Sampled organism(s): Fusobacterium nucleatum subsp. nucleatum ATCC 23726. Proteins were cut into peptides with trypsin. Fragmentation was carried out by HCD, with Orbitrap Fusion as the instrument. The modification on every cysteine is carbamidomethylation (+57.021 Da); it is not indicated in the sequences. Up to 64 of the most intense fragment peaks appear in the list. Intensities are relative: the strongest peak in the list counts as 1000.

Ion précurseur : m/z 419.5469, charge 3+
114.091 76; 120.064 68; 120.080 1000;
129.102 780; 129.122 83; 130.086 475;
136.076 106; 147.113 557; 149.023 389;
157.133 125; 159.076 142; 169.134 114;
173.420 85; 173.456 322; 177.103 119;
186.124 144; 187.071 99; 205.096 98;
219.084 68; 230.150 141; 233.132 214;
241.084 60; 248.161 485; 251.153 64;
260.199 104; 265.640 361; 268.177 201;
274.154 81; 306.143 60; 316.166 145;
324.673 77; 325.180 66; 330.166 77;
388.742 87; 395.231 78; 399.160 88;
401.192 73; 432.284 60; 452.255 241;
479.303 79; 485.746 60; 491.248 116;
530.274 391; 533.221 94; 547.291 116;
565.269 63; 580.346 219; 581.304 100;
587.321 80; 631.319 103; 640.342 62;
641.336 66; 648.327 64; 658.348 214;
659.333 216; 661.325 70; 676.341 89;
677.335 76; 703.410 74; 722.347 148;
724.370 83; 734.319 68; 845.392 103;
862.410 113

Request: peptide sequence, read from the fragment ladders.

Neutral mass 1255.619 Da (precursor m/z 419.5469, 3+).

y series | from C-terminus | start H2O + H+ (19.018):
y1 147.113: +128.095 = K
y2 248.161: +101.048 = T
y3 395.231: +147.070 = F
y4 452.255: +57.024 = G
y5 581.304: +129.049 = E
Last y -> MH+ (whole peptide): 675.32 = an unresolved gap

Beginning at a proton (1.007), read the b ions from the N-terminus:
b ion 547.291: +546.284 = an unresolved gap
b ion 676.341: +129.050 = E
b ion 862.410: +186.069 = maybe W, or A + D, or E + G; order not shown
From: last b ion; to: whole peptide (MH+ - H2O); difference: 376.21 = an unresolved gap

Together the steps give {546.284}EEGFTK, with each open stretch written as its mass.

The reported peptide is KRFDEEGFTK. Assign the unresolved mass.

546.284 = KRFD (calculated 546.291)
Total: 1255.620 Da calculated, 1255.619 Da from the precursor.

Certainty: 99%
Fragment ions:
ion	m/z
imm. F	120.08
y_1-H2O	129.10
y_1-NH3	130.09
y_1	147.11
int(EG-CO)	159.08
int(GF-CO)	177.10
int(EG)	187.07
int(GF)	205.10
y_2-H2O	230.15
y_2	248.16
b_4-NH3(2+)	265.64
b_2-NH3	268.18
b_4(2+)	274.15
b_5-NH3(2+)	330.17
y_3	395.23
y_4	452.26
b_4-NH3	530.27
b_4	547.29
y_5	581.30
b_5	676.34
b_7-NH3	845.39
b_7	862.41